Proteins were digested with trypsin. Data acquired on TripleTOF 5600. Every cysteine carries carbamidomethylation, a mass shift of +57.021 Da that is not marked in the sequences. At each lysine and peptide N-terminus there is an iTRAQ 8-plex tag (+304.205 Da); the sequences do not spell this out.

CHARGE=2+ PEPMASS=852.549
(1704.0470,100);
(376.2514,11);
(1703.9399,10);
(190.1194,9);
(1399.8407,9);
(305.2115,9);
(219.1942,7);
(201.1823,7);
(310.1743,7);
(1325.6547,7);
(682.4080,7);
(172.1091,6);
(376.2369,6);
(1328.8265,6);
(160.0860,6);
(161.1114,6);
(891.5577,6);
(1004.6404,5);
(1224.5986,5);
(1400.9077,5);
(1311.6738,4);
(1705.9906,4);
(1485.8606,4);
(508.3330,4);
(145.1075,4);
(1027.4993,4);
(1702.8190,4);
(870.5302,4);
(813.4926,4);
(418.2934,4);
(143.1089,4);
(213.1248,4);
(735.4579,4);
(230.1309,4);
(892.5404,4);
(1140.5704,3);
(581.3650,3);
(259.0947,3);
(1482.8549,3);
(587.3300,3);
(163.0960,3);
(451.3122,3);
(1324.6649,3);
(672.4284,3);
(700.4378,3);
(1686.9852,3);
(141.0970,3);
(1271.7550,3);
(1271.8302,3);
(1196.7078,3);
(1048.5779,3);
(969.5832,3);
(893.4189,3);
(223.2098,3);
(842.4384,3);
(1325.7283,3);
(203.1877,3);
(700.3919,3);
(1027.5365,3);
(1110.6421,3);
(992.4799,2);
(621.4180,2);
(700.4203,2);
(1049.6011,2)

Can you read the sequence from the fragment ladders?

The precursor at m/z 852.549 with charge 2+ has a neutral mass of 1703.083 Da.

Here is the y series, read from the C-terminus and starting from water plus a proton (19.018):
y1 451.3122: +432.2944 = K(+304.21)
y2 508.3330: +57.0208 = G
y3 621.4180: +113.0850 = L/I
y4 735.4579: +114.0399 = N
y ion 891.5577: +156.0998 = a gap that fits R, or G + V (order open)
y ion 1004.6404: +113.0827 = L/I
y ion 1328.8265: +324.1861 = a stretch of undetermined residues
Last y -> MH+ (whole peptide): 375.26 = A with the terminal +304.21

b series | from N-terminus | start H+ (1.007):
b1 376.2514: +375.2441 = A with the terminal +304.21
b ion 700.4378: +324.1864 = a stretch of undetermined residues
b ion 870.5302: +170.0924 = a gap that fits A + V, or G + L/I (order open)
b ion 969.5832: +99.0530 = V
b ion 1196.7078: +227.1246 = a gap that fits A + R, or L/I + N, or Q + V (order open)
From the end of the b ladder to the whole peptide (MH+, less water): 489.37 = a stretch of undetermined residues

Given the precursor mass, the b ion at 870.5302 and the y ion at 891.5577 break bonds that are 56.99 apart: G

Partial sequence: A[gap 324.1864]LGVNLGK. Each L may be isoleucine.

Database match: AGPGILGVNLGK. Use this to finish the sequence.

GPGI accounts for the 324.1864 gap (calc. 324.180).
The peptide's calculated mass is 1703.056 Da.

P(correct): 0.99
Fragment ions: 305.2115 (whole tag), 376.2514 (b1), 451.3122 (y1), 508.3330 (y2), 621.4180 (y3), 672.4284 (a5), 682.4080 (b5-H2O), 700.4378 (b5), 735.4579 (y4), 870.5302 (b7), 891.5577 (y6), 969.5832 (b8), 1004.6404 (y7), 1196.7078 (b10), 1328.8265 (y11), 1704.0470 (precursor)